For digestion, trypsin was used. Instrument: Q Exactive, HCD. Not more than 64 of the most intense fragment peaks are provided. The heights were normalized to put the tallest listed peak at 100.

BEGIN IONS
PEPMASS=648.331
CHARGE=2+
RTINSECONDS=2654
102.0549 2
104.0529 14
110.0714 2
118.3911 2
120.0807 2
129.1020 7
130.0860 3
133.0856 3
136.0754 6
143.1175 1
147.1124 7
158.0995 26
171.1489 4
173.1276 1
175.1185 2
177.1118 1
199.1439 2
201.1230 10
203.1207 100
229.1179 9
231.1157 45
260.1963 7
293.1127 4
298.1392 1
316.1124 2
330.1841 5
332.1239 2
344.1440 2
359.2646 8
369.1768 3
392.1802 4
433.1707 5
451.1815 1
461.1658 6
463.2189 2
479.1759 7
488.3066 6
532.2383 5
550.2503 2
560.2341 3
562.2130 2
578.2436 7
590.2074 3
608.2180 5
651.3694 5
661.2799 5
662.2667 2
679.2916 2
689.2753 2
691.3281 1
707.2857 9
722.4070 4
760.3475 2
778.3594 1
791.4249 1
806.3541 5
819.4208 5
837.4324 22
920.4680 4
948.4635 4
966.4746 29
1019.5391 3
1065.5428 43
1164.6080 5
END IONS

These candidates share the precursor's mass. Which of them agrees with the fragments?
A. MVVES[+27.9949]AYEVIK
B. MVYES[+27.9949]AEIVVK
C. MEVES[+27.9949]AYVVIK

A, i.e. MVVES[+27.9949]AYEVIK.

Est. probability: 0.90
Marked peaks: 147.1124 is y1 +K | 260.1963 is y2 +I | 359.2646 is y3 +V | 488.3066 is y4 +E | 651.3694 is y5 +Y | 722.4070 is y6 +A | 837.4324 is y7 +S[+27.9949] | 966.4746 is y8 +E | 1065.5428 is y9 +V | 1164.6080 is y10 +V | 231.1157 is b2 +MV | 330.1841 is b3 +V | 129.1020 is y1-H2O | 130.0860 is y1-NH3 | 819.4208 is y7-H2O | 948.4635 is y8-H2O | 203.1207 is a2 | 171.1489 is int. VV-CO | 199.1439 is int. VV | 201.1230 is int. VE-CO | 229.1179 is int. VE | 293.1127 is int. YE | 316.1124 is int. ES[+27.9949]A | 344.1440 is int. VES[+27.9949] | 392.1802 is int. YEV | 463.2189 is int. AYEV | 479.1759 is int. ES[+27.9949]AY | 102.0549 is E immonium | 104.0529 is M immonium | 136.0754 is Y immonium